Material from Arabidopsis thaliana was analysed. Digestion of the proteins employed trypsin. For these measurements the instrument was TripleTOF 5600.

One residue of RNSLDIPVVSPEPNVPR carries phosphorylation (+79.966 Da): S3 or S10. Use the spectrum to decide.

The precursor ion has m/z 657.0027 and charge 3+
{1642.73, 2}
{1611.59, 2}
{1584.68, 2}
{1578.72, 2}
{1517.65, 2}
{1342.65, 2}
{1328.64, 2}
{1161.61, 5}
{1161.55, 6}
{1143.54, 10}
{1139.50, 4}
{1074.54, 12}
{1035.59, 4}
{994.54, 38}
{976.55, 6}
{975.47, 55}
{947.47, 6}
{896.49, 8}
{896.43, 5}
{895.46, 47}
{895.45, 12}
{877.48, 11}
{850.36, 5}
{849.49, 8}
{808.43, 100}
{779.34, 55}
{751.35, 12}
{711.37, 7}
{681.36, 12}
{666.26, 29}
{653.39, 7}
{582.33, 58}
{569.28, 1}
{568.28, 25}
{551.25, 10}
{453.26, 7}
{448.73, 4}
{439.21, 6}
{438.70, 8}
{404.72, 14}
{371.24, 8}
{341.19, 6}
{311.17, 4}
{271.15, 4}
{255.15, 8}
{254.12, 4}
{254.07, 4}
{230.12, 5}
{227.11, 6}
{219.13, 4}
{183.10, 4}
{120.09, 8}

The modified residue is S3: RNS[Phospho]LDIPVVSPEPNVPR. Supporting ion data: b6 at 779.34, y8 at 895.46 and b8 at 975.47. Fit: S3, not S10.

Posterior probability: 0.99
Peak identities: 271.15 is b2; 311.17 is internal PNV; 341.19 is b6-H3PO4^2; 371.24 is y3; 404.72 is y7^2; 438.70 is b7^2; 453.26 is b4-H3PO4; 568.28 is b5-H3PO4; 582.33 is y5; 666.26 is b5; 681.36 is b6-H3PO4; 711.37 is y6; 779.34 is b6; 808.43 is y7; 877.48 is b8-H3PO4; 895.46 is y8; 947.47 is a8; 975.47 is b8; 976.55 is b9-H3PO4; 994.54 is y9; 1074.54 is b9; 1143.54 is b10-H2O; 1161.55 is b10